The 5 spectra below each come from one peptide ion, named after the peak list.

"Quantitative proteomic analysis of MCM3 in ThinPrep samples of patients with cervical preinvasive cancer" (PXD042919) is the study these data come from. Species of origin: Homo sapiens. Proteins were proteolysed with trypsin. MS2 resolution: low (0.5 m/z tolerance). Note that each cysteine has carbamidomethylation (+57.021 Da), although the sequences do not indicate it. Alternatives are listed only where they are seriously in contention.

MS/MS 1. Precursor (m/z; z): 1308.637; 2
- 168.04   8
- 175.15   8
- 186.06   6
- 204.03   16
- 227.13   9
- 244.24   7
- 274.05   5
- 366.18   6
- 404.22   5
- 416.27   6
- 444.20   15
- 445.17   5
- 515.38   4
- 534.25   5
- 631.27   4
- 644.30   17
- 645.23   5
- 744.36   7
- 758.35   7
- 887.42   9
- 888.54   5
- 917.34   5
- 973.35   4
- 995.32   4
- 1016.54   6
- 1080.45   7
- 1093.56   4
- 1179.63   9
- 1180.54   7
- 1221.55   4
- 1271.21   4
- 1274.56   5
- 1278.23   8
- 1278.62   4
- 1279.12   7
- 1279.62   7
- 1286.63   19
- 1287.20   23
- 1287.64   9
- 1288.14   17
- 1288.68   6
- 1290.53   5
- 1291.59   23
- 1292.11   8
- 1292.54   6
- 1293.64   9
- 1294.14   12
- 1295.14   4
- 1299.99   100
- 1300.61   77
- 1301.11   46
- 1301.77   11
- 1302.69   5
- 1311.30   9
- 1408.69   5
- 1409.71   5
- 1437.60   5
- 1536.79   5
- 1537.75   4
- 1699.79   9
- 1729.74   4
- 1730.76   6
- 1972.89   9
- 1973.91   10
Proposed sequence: SRAEAESWYQTKYEELQITAGR - 0.99
Formula: C114H174N32O39; Calculated monoisotopic mass: 2615.2616 Da; Measured neutral mass: 2615.259 Da
Peak assignments: 175.15 (y1) | 227.13 (b2-NH3) | 244.24 (b2) | 404.22 (y4) | 416.27 (a4) | 444.20 (b4) | 445.17 (b4 isotope) | 515.38 (b5) | 644.30 (b6) | 758.35 (y7) | 887.42 (y8) | 888.54 (y8 isotope) | 917.34 (b8) | 1016.54 (y9) | 1080.45 (b9) | 1179.63 (y10) | 1290.53 (y11-NH3) | 1291.59 (b11-H2O) | 1299.99 (prec-H2O 2+) | 1300.61 (prec-NH3 2+) | 1408.69 (y12) | 1409.71 (a12) | 1437.60 (b12) | 1536.79 (y13) | 1537.75 (y13 isotope) | 1699.79 (y14) | 1729.74 (b14) | 1972.89 (y16) | 1973.91 (y16 isotope)

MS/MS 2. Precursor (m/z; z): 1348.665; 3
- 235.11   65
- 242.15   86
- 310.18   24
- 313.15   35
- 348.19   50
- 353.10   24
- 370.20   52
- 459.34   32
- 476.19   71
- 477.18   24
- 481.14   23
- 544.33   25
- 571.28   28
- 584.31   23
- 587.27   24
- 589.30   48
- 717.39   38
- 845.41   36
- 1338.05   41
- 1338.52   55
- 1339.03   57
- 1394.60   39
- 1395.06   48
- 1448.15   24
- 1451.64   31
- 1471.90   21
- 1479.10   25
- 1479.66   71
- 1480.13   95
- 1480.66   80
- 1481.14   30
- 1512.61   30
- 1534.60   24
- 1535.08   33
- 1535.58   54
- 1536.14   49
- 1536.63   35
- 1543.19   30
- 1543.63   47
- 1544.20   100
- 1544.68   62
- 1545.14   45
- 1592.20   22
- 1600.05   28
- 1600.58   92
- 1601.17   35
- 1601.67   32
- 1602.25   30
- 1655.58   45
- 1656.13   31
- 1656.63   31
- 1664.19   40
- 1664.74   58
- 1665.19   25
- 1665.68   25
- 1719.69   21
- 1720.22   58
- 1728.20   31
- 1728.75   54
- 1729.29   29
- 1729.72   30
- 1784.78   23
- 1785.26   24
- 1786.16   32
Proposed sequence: YALQLQQIQGLISSIEAQLSELRSEM(+15.99)ECQNQEYK - 0.90
Formula: C172H279N47O61S2; Calculated monoisotopic mass: 4042.9616 Da; Measured neutral mass: 4042.973 Da
Peak assignments: 235.11 (b2) | 310.18 (y2) | 348.19 (b3) | 476.19 (b4) | 477.18 (b4 isotope) | 571.28 (b5-H2O) | 589.30 (b5) | 717.39 (b6) | 845.41 (b7) | 1338.52 (y22 2+) | 1395.06 (y23 2+) | 1451.64 (y24 2+) | 1480.13 (y25 2+) | 1544.20 (y26 2+) | 1600.05 (y27 2+) | 1664.74 (y28 2+) | 1728.75 (y29 2+) | 1785.26 (y30 2+)

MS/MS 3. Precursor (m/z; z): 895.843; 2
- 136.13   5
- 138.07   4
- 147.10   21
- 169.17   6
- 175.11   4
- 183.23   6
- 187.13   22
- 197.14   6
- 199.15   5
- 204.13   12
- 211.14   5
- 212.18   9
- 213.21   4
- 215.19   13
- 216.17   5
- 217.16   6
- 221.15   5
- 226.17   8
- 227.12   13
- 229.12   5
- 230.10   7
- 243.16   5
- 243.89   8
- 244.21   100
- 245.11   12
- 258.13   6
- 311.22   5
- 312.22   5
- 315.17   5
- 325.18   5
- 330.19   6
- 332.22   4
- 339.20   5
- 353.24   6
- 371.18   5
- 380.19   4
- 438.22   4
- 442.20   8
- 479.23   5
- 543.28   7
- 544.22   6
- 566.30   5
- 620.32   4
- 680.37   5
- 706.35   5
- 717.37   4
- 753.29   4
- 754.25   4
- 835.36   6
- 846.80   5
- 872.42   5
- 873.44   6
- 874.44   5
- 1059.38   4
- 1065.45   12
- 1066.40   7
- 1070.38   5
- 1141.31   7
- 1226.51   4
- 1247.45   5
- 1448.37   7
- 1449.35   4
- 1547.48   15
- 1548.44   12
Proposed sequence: KCCEGSCGMACFVPQ - 0.90
Formula: C70H111N21O24S5; Calculated monoisotopic mass: 1789.6714 Da; Measured neutral mass: 1789.671 Da
Peak assignments: 147.10 (y1) | 226.17 (y2-H2O) | 227.12 (y2-NH3) | 244.21 (y2) | 325.18 (y3-H2O) | 835.36 (y7-NH3) | 1070.38 (b9) | 1141.31 (b10) | 1448.37 (b12) | 1449.35 (b12 isotope) | 1547.48 (b13) | 1548.44 (b13 isotope)

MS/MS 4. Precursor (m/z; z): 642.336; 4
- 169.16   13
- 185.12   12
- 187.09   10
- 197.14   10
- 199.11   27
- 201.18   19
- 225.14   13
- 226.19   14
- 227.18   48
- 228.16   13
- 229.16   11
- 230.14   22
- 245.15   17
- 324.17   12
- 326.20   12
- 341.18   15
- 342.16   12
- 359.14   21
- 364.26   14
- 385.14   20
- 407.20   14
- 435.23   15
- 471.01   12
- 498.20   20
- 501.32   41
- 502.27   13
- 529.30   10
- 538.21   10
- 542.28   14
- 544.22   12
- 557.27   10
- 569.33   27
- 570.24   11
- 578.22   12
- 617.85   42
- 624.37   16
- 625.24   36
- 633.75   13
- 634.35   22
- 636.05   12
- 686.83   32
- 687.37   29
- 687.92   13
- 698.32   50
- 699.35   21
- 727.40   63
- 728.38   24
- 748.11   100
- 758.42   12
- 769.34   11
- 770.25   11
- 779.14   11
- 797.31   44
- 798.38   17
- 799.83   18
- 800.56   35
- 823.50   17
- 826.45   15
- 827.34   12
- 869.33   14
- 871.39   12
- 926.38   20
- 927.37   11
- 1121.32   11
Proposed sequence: VPEPGCTKVPEPGYTKVPEPGSIK - 0.90
Formula: C115H184N28O36S; Calculated monoisotopic mass: 2565.3149 Da; Measured neutral mass: 2565.315 Da
Peak assignments: 169.16 (a2) | 197.14 (b2) | 326.20 (b3) | 364.26 (y7 2+) | 435.23 (b8 2+) | 501.32 (y5) | 502.27 (y5 isotope) | 686.83 (y13 2+) | 727.40 (y7) | 728.38 (y7 isotope) | 799.83 (y15 2+) | 826.45 (y8) | 869.33 (b8) | 871.39 (b16 2+) | 1121.32 (y21 2+)

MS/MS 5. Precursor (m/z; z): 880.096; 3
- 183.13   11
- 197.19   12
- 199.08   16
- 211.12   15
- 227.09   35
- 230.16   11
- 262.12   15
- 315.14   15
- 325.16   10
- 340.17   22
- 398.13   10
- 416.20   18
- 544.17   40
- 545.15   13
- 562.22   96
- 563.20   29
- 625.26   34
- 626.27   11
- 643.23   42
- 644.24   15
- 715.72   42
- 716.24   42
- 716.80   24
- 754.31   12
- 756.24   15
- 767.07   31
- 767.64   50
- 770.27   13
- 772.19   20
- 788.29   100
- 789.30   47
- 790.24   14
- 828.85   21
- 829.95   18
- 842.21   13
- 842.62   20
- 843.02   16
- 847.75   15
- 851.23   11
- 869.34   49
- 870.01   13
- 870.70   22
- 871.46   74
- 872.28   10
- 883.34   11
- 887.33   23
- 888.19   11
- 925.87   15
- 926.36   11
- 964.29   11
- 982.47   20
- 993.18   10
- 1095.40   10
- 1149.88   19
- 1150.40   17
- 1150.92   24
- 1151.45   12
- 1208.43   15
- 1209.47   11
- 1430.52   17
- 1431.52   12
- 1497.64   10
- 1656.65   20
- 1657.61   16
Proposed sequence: IPEPGCTKVPEPGCTKVPEPGCTK - 0.90
Formula: C112H184N30O37S3; Calculated monoisotopic mass: 2637.2601 Da; Measured neutral mass: 2637.266 Da
Peak assignments: 183.13 (a2) | 211.12 (b2) | 230.16 (y2-H2O) | 340.17 (b3) | 544.17 (y5-H2O) | 562.22 (y5) | 563.20 (y5 isotope) | 716.24 (y13 2+) | 767.07 (y21 3+) | 770.27 (y7-H2O) | 788.29 (y7) | 789.30 (y7 isotope) | 828.85 (y15 2+) | 842.62 (y23 3+) | 869.34 (y8-H2O or y16-H2O 2+) | 883.34 (b8) | 887.33 (y8) | 888.19 (y8 isotope) | 925.87 (b17 2+) | 982.47 (b9) | 993.18 (y18 2+) | 1149.88 (y21 2+) | 1208.43 (b11) | 1209.47 (b11 isotope) | 1430.52 (y13) | 1431.52 (y13 isotope) | 1656.65 (y15) | 1657.61 (y15 isotope)